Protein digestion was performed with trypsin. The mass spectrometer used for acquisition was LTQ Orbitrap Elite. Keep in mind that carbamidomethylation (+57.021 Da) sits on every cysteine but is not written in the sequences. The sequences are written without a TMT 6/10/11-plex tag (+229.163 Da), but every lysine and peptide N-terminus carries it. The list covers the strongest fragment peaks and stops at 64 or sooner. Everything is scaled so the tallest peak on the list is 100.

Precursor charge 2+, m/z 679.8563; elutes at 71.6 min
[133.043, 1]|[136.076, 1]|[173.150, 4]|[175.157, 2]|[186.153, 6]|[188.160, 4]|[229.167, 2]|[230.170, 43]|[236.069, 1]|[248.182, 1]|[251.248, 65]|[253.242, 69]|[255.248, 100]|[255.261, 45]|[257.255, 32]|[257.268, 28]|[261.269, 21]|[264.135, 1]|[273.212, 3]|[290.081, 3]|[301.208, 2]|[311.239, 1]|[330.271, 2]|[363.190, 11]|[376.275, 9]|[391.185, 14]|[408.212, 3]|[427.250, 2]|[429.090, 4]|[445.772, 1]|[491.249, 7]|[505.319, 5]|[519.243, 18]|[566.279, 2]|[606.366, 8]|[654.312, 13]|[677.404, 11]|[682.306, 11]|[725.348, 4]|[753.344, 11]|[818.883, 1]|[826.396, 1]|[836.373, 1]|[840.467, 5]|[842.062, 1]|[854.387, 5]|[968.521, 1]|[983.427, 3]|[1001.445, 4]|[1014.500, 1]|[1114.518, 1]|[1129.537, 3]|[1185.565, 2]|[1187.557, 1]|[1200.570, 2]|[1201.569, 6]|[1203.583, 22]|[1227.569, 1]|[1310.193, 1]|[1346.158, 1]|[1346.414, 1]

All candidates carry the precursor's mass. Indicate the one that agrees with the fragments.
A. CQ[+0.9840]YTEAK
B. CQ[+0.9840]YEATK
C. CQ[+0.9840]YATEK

CQ[+0.9840]YATEK, choice C.

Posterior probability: 0.99
Ion assignments: imm. C(cam) at 133.043 | imm. Y at 136.076 | cleaved tag at 230.170 | y1+ at 376.275 | a2+ at 491.249 | y2+ at 505.319 | b2+ at 519.243 | y3+ at 606.366 | a3+ at 654.312 | y4+ at 677.404 | b3+ at 682.306 | a4+ at 725.348 | b4+ at 753.344 | a5+ at 826.396 | b5-H2O+ at 836.373 | y5+ at 840.467 | b5+ at 854.387 | b6+ at 983.427